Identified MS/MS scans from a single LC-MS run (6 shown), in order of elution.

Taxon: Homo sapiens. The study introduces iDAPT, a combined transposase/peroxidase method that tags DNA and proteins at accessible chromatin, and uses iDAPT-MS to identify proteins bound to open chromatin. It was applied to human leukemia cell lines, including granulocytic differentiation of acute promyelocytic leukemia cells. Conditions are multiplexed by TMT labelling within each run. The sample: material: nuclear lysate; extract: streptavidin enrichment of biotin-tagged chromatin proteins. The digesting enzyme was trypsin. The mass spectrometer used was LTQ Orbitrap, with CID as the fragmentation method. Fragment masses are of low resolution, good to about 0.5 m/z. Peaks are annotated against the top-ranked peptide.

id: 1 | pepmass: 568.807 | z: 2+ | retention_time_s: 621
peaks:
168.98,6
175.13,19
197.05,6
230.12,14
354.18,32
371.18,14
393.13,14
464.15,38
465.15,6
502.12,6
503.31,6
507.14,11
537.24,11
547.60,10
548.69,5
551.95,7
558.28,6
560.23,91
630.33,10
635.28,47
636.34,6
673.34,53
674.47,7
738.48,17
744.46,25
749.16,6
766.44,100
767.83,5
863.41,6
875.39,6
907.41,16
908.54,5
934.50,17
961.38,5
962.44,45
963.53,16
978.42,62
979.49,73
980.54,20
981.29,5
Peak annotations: b4 (766.44), precursor-H2O++ (560.23), b3 (635.28), b6 (962.44), y3-NH3 (354.18), y6 (744.46), y1 (175.13), a6 (934.50), b6 isotope (963.53), y3 (371.18), b1 (393.13), b2 (507.14), y5 (630.33), b3 isotope (636.34), b5 (863.41), b4-NH3 (749.16), y4 (502.12)
Match: (+229.16)-YNQMPVR [0.99]

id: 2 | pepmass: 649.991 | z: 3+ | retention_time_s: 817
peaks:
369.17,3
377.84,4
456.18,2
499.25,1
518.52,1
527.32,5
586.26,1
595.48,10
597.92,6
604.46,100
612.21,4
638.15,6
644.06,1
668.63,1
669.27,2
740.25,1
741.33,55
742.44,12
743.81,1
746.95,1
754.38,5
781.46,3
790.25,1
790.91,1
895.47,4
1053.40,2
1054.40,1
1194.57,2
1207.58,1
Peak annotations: y13++ (604.46), b5 (741.33), b5 isotope (742.44), y13-H2O++ (595.48), b10++ (597.92), y11++ (527.32), y8 (754.38), b4 (612.21), b7 (895.47), y8++ (377.84), y3 (369.17), b15-H2O++ (781.46), b10 (1194.57), y13 (1207.58), b3 (499.25)
Match: (+229.16)-DPGLEPGPDSPGGSSPPR [0.90]

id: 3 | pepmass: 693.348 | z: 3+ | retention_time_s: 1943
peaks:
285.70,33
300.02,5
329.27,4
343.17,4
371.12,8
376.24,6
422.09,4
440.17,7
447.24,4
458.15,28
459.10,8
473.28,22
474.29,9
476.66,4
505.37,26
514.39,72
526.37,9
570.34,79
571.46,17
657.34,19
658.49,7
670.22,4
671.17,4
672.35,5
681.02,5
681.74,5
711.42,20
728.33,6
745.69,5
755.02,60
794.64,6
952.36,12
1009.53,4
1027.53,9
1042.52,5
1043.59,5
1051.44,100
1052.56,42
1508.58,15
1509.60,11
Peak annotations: b7 (1051.44), y3 (570.34), y8++ (514.39), b12++ (755.02), b7 isotope (1052.56), y3++ (285.70), y8-H2O++ (505.37), y2 (473.28), b11++ or y5-NH3 (711.42), y4 (657.34), y3 isotope (571.46), b12 (1508.58), b6 (952.36), b12 isotope (1509.60), b7++ (526.37), y2 isotope (474.29), y8 (1027.53), y4 isotope (658.49), y1 (376.24), y5 (728.33), b12-H2O++ (745.69), b4-H2O (672.35), y4++ (329.27), y8-H2O (1009.53), y6++ (422.09), b6++ (476.66)
Match: (+229.16)-TDDEDFVPSDASPPK(+229.16) [0.99]

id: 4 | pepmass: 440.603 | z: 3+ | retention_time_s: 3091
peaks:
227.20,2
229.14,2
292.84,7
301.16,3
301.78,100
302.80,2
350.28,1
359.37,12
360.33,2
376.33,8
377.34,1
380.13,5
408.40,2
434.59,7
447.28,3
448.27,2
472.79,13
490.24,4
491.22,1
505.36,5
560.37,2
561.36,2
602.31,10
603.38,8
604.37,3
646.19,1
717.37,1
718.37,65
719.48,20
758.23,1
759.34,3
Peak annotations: y3++ (301.78), b4 (718.37), b4 isotope (719.48), b6++ (472.79), y4++ (359.37), y3 (602.31), y1 (376.33), precursor-H2O+++ (434.59), y2 (505.36), b2 (490.24), b5++ (408.40), y1 isotope (377.34), b2 isotope (491.22), y4 (717.37)
Match: (+229.16)-IFLDPEK(+229.16) [0.99]

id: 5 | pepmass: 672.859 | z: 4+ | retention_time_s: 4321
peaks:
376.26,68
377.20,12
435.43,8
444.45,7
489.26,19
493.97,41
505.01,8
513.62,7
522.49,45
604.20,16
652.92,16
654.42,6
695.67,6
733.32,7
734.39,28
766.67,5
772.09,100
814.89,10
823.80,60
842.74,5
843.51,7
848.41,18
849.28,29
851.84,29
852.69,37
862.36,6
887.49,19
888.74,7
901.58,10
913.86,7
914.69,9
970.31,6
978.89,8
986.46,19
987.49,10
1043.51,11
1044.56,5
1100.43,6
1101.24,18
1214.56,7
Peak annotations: y1 (376.26), y12++ (823.80), b8++ (522.49), b7++ (493.97), y13++ (851.84), y2 (489.26), b7 (986.46), b6 (887.49), b14++ (848.41), y3 or y8++ (604.20), y1 isotope (377.20), b8 (1043.51), y12-NH3++ or y12-H2O++ (814.89), b7 isotope (987.49), y14++ (901.58), b16++ (978.89), b15++ (913.86), y4 (733.32), b4-H2O (654.42), y5 (862.36), b8 isotope (1044.56)
Match: (+229.16)-LESLSQVGPVNENVMEEDLK(+229.16) [0.90]

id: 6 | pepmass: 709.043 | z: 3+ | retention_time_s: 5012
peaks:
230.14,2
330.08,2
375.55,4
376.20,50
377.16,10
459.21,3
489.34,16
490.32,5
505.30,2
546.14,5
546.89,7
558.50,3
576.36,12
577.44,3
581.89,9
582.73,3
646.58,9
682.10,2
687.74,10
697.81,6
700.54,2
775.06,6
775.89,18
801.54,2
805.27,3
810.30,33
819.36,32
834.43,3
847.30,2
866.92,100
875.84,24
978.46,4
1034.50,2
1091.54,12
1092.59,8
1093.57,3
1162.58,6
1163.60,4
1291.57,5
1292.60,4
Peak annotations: b13-H2O++ (866.92), y1 (376.20), b12-H2O++ or b12-NH3++ (810.30), b12++ (819.36), b13++ (875.84), y2 (489.34), b7 (1091.54), y3 (576.36), y1 isotope (377.16), b8++ (581.89), b9++ (646.58), b7 isotope (1092.59), b8 (1162.58), y2 isotope (490.32), b9 (1291.57), b9 isotope (1292.60), b6 (978.46), b8 isotope (1163.60), y3 isotope (577.44), y3-H2O (558.50), y5 (834.43), b4 (700.54), y7 (1034.50)
Match: (+229.16)-ELLDM(+15.99)MIAEEESLK(+229.16) [0.85]; (+229.16)-ELLDMM(+15.99)IAEEESLK(+229.16) [0.10]